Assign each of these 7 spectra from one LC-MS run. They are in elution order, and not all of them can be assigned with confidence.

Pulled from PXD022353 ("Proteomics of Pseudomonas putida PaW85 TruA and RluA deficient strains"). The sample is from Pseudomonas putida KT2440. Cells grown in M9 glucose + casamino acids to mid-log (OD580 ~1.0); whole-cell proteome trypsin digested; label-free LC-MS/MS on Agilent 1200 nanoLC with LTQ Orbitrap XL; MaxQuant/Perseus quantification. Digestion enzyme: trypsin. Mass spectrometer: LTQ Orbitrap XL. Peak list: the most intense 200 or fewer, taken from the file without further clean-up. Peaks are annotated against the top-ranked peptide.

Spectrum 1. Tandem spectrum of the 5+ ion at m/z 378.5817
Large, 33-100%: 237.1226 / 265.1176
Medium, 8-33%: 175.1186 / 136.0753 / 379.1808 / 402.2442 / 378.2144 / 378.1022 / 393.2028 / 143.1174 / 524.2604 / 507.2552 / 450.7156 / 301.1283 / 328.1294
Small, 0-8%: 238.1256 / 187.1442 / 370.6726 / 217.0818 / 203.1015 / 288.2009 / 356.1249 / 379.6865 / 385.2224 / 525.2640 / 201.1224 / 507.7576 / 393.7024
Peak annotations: 175.1186: y1, 393.2028: y6++, 450.7156: y7++, 507.2552: y8++, 301.1283: b2, 136.0753: Imm-Y, 393.7024: y6++ 13C, 507.7576: y8++ 13C
Likeliest peptide: YHMSDAGLLDHSETRR selected as M+1 (confidence 0.90)
Explained intensity: 24%; Bond coverage: 5 of 15; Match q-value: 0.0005; Protein match: Lipoprotein (PP_1970, Q88LG3); Residues: 28-43; Protein's organism: Pseudomonas putida; Measured neutral mass: 1887.872 Da (M+1 peak)

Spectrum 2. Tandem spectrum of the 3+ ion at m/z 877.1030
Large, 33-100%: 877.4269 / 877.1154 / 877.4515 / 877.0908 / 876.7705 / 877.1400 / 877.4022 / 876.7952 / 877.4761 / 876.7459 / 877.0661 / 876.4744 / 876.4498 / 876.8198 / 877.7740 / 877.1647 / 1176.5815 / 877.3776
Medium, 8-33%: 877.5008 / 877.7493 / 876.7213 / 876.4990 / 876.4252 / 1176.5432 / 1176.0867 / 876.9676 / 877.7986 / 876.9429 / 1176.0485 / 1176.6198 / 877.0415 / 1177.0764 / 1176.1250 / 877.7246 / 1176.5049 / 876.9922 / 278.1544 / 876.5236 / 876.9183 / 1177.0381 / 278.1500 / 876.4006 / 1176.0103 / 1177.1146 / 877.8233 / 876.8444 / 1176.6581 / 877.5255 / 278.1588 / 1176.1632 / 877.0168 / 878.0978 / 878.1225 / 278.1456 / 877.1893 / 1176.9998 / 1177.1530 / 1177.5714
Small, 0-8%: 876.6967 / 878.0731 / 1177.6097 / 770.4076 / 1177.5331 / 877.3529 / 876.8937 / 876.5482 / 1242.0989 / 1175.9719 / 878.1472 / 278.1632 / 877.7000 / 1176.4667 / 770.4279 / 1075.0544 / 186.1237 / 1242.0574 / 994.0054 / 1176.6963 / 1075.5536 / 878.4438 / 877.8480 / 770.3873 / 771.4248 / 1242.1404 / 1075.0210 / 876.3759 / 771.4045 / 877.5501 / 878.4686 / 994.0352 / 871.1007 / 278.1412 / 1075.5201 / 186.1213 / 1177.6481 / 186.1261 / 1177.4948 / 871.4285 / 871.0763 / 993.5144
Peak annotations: 278.1544: y2, 993.5144: b17++, 1075.0544: b18++, 1176.0867: b20++, 186.1237: a2, 871.1007: precursor-NH3+++, 876.7705: precursor+++, 871.4285: precursor-NH3+++ 13C, 1075.5536: b18++ 13C
Likeliest peptide: NVVIRPLAYC(cam)SERDIQAYSDMK selected as M+1 (confidence 0.60)
Measured neutral mass: 2628.287 Da (M+1 peak)

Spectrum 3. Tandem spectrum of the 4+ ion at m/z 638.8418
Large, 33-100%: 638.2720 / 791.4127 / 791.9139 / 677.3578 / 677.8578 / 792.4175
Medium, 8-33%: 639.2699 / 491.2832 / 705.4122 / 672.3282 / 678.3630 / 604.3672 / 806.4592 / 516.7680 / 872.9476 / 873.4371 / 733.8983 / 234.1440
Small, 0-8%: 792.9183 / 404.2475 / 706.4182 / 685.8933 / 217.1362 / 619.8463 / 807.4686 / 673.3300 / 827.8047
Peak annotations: 234.1440: y2, 404.2475: y4, 491.2832: y5, 604.3672: y6, 705.4122: y7, 806.4592: y8, 672.3282: b6, 619.8463: b11++, 677.3578: b12++, 733.8983: b13++, 791.4127: b14++, 872.9476: b15++, 673.3300: b6 13C, 677.8578: b12++ 13C, 678.3630: b12++ 13C2, 706.4182: y7 13C, 791.9139: b14++ 13C, 792.4175: b14++ 13C2, 792.9183: b14++ 13C3, 807.4686: y8 13C
Likeliest peptide: LRASEDTRLPVDIDYTTISGLSK selected as M+2 (confidence 0.99)
Explained intensity: 77%; Bond coverage: 11 of 22; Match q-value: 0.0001; Protein match: tRNA uridine 5-carboxymethylaminomethyl modification enzyme MnmG (mnmG, Q88RW8); Residues: 561-583; Protein's organism: Pseudomonas putida; Measured neutral mass: 2551.338 Da (M+2 peak)

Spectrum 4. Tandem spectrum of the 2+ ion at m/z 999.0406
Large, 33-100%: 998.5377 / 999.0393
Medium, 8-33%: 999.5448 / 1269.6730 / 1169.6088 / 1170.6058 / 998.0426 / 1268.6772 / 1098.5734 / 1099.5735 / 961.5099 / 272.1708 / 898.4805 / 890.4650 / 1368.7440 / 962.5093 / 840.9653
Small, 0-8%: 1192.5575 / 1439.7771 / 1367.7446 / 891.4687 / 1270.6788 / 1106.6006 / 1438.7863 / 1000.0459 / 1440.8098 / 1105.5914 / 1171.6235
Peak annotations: 272.1708: y2, 890.4650: y8, 961.5099: y9, 1098.5734: y10, 1169.6088: y11, 1268.6772: y12, 1367.7446: y13, 1438.7863: y14, 1105.5914: b12, 998.0426: precursor++, 891.4687: y8 13C, 962.5093: y9 13C, 998.5377: precursor++ 13C, 999.0393: precursor++ 13C2, 999.5448: precursor++ 13C3, 1099.5735: y10 13C, 1106.6006: b12 13C, 1170.6058: y11 13C, 1269.6730: y12 13C, 1270.6788: y12 13C2, 1368.7440: y13 13C, 1439.7771: y14 13C
Likeliest peptide: LSN(deam)GALAVVAHAGGYEVIPR selected as M+2 (confidence 0.90)
Explained intensity: 92%; Bond coverage: 8 of 19; Protein match: Nucleoprotein/polynucleotide-associated enzyme (PP_1658, Q88MB6); Residues: 119-138; Protein's organism: Pseudomonas putida; Measured neutral mass: 1996.067 Da (M+2 peak)

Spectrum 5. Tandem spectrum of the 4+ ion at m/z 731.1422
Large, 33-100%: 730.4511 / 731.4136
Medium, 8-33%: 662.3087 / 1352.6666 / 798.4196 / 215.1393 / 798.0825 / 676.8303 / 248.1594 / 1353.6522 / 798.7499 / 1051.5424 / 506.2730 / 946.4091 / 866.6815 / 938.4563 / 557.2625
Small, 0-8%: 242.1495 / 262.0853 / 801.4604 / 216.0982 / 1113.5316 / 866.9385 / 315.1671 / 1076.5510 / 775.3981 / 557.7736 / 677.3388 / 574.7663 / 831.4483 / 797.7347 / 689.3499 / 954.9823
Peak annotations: 248.1594: y2, 1113.5316: y10, 557.2625: y10++, 1352.6666: y13, 676.8303: y13++, 954.9823: y18++, 798.0825: y22+++, 215.1393: b2, 216.0982: NT internal, 242.1495: LQ internal, 315.1671: NTV internal, 798.4196: y22+++ 13C, 798.7499: y22+++ 13C2
Likeliest peptide: TLNTVLQLESEVKIPAAPHLSC(cam)VGDTK selected as M+1 (confidence 0.60)
Measured neutral mass: 2920.540 Da (M+1 peak)

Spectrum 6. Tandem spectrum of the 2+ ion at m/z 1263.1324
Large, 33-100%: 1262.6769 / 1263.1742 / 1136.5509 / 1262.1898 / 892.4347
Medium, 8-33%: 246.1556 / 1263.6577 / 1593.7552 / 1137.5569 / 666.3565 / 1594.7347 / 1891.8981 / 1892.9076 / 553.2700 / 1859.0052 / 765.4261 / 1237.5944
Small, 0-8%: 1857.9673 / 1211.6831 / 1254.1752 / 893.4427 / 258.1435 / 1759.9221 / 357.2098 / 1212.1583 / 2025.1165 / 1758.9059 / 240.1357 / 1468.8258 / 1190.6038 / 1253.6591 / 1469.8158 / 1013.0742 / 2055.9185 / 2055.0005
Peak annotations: 892.4347: y8, 1136.5509: y10, 1237.5944: y11, 1593.7552: y15, 1891.8981: y18, 1190.6038: y22++, 258.1435: b3, 357.2098: b4, 240.1357: b3-H2O, 893.4427: y8 13C, 1137.5569: y10 13C, 1892.9076: y18 13C
Likeliest peptide: GSLVLYGLQGGNQTPFPAC(cam)AAFQK selected as M+1 (confidence 0.90)
Explained intensity: 34%; Bond coverage: 8 of 23; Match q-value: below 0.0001; Protein match: Alcohol dehydrogenase, zinc-containing (PP_2827, Q88J22); Residues: 238-261; Protein's organism: Pseudomonas putida; Measured neutral mass: 2524.250 Da (M+1 peak)

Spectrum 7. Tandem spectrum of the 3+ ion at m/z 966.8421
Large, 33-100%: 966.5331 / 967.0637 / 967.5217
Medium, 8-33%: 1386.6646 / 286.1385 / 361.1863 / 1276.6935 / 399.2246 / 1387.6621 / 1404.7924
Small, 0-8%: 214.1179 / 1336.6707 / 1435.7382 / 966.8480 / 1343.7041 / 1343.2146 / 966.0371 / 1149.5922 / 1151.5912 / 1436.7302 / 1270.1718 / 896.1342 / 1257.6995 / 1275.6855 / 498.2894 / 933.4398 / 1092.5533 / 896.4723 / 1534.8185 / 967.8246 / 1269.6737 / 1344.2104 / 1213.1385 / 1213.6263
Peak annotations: 933.4398: y8, 1386.6646: y12, 1092.5533: y20++, 1213.1385: y22++, 1269.6737: y23++, 1343.2146: y24++, 214.1179: b2, 361.1863: b3, 1276.6935: b23++, 286.1385: IN(deam)G internal, 1270.1718: y23++ 13C, 1387.6621: y12 13C
Likeliest peptide: NVFLQLNADKIAGKPENIVENMIN(deam)GR (confidence 0.45); or NVFLQLNADKIAGKPENIVEN(deam)MINGR (confidence 0.25)
Measured neutral mass: 2897.504 Da